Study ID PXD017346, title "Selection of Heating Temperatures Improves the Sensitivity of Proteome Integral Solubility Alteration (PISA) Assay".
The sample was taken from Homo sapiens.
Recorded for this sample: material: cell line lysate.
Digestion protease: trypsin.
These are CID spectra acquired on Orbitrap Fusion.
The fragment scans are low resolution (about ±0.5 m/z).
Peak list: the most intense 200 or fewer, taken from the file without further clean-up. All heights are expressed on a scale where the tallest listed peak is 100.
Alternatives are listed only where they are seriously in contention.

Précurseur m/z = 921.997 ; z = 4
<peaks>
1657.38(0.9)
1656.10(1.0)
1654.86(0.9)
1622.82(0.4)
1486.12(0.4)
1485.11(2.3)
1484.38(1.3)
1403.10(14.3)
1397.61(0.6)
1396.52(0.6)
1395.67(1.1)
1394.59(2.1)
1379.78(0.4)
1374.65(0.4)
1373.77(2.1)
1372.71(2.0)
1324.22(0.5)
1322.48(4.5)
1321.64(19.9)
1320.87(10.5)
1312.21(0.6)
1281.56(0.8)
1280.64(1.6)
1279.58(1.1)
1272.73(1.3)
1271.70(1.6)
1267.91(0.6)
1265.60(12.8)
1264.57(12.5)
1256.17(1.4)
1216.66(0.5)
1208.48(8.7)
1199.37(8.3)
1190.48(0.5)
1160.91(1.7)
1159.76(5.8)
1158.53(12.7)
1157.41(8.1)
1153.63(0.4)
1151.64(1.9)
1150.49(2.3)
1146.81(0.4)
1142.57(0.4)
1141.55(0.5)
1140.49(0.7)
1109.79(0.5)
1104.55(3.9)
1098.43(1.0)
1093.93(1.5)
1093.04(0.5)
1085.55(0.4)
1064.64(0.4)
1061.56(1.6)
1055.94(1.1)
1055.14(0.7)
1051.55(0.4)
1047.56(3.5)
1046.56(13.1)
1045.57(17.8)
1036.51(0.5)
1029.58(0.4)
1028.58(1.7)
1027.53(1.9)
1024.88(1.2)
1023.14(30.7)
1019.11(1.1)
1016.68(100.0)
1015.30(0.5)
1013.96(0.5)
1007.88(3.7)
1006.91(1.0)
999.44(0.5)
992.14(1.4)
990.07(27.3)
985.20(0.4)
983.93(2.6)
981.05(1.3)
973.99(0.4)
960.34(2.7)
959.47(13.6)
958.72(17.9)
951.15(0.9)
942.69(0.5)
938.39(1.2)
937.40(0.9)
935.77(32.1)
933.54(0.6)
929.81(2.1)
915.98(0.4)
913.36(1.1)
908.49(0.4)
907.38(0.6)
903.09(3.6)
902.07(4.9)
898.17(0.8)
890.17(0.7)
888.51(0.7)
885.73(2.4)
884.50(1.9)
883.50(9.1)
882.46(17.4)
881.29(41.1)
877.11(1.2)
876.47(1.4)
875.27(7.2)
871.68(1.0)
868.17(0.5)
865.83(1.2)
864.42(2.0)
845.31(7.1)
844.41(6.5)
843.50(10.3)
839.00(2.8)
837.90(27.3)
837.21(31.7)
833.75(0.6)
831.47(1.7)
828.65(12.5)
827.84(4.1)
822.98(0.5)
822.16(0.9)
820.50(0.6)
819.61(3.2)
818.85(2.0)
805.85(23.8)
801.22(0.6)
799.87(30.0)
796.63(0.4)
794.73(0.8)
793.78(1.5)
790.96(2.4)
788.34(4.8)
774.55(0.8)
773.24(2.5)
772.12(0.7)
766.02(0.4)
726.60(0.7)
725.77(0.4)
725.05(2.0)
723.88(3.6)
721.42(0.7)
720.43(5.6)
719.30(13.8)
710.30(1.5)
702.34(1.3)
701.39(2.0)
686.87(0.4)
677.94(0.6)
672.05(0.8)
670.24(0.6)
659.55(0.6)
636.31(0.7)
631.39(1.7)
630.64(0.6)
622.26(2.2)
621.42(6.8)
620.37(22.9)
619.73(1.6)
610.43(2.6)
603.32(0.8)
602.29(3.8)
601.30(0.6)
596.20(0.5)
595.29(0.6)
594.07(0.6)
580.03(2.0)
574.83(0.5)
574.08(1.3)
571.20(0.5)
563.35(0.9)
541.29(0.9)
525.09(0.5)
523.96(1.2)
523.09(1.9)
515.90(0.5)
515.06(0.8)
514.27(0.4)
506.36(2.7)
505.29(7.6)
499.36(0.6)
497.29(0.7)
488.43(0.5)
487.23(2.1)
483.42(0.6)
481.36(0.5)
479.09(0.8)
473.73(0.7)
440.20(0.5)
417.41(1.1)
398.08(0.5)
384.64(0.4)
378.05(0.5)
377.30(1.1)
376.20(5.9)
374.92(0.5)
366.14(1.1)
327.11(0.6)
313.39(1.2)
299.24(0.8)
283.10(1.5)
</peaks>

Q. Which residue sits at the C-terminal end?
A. The residue is lysine (K).

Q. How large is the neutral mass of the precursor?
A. 3683.959 Da, the result of (m/z minus 1.00728) times 4.

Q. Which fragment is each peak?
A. 376.20 is y1 +K[TMT6plex] | 505.29 is y2 +E | 620.37 is y3 +D | 719.30 is y4 +V | 882.46 is y5 +Y | 1045.57 is y6 +Y | 1158.53 is y7 +I | 827.84 is y12^2 | 885.73 is y13^2 +D | 723.88 is b9^2 | 902.07 is b12^2 +QLD | 958.72 is b13^2 +L | 1157.41 is b17^2 | 1264.57 is b19^2 +TL | 1320.87 is b20^2 +I | 487.23 is y2-H2O | 602.29 is y3-H2O | 377.30 is y1 isotope | 506.36 is y2 isotope | 603.32 is y3-H2O isotope | 621.42 is y3 isotope | 720.43 is y4 isotope | 883.50 is y5 isotope | 1046.56 is y6 isotope

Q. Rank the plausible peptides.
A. [TMT6plex]-K[TMT6plex]MDLTVNGEQLDLDPGQTLIYYVDEK[TMT6plex] [99%]

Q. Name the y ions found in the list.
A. y1, y2, y3, y4, y5, y6, y7, y12 and y13.

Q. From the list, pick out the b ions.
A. b9, b12, b13, b17, b19 and b20.

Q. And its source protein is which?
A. Epithelial cell adhesion molecule (EPCAM, P16422), residues 230 to 255.

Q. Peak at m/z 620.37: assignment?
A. The peak at m/z 620.37 is the ion y3, which here means the last 3 residues (DEK), charge 1+.